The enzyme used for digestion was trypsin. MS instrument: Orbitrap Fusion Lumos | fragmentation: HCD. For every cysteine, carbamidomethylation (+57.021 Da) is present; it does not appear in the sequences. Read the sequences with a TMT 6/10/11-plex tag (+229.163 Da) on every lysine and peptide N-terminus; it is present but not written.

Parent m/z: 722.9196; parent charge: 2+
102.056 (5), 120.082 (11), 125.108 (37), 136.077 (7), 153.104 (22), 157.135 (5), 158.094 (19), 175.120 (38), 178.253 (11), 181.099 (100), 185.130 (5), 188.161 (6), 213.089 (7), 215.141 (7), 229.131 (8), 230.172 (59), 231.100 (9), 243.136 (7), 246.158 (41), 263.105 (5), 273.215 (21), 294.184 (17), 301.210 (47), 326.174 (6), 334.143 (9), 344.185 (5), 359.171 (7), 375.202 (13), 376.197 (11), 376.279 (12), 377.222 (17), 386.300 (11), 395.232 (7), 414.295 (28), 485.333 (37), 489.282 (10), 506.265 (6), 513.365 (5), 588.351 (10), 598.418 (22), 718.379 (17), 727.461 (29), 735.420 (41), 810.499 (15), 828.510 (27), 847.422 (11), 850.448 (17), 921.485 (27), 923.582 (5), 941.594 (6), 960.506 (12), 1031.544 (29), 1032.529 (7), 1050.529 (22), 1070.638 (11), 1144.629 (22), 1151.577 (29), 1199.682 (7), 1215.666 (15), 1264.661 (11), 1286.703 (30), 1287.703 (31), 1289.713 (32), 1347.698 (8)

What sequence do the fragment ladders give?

Charge 2+ and m/z 722.9196 put the neutral mass of the precursor at 1443.825 Da.

The y-ion series, read from the C-terminus, with a start of 19.018 (water plus a proton):
y1 175.120: +156.102 = R
y2 246.158: +71.038 = A
y3 375.202: +129.044 = E
y? 718.379: +343.177 = a stretch that the mass alone does not identify
y? 847.422: +129.043 = E
y? 960.506: +113.084 = L/I
y? 1031.544: +71.038 = A
y? 1144.629: +113.085 = L/I
Step from the last y ion to MH+: 300.20 = A with the terminal +229.16

b ions in order from the N-terminus, measured from a proton (1.007):
b1 301.210: +300.203 = A with the terminal +229.16
b2 414.295: +113.085 = L/I
b3 485.333: +71.038 = A
b4 598.418: +113.085 = L/I
b5 727.461: +129.043 = E
b6 828.510: +101.049 = T
b7 941.594: +113.084 = L/I
b8 1070.638: +129.044 = E
b9 1199.682: +129.044 = E
MH+ - H2O - last b ion: 227.14 = a gap that may be A + R, or L/I + N, or Q + V (this step gives no order)

Matched peptide: AIAIETLEEAR. Calculated mass: 1443.814 Da. These steps cannot tell L from I.

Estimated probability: 99%
Assigned peaks:
mz,ion
102.056,immonium E
157.135,IA-CO internal
158.094,y1-NH3+
175.120,y1+
185.130,IA internal
213.089,ET-H2O internal
215.141,TL internal
229.131,y2-NH3+
230.172,whole tag
231.100,ET internal
243.136,IE internal
246.158,y2+
273.215,a1+
301.210,b1+
326.174,IET-H2O internal
344.185,IET internal
375.202,y3+
386.300,a2+
414.295,b2+
485.333,b3+
598.418,b4+
718.379,y6+
727.461,b5+
810.499,b6-H2O+
828.510,b6+
847.422,y7+
923.582,b7-H2O+
941.594,b7+
960.506,y8+
1031.544,y9+
1070.638,b8+
1144.629,y10+
1199.682,b9+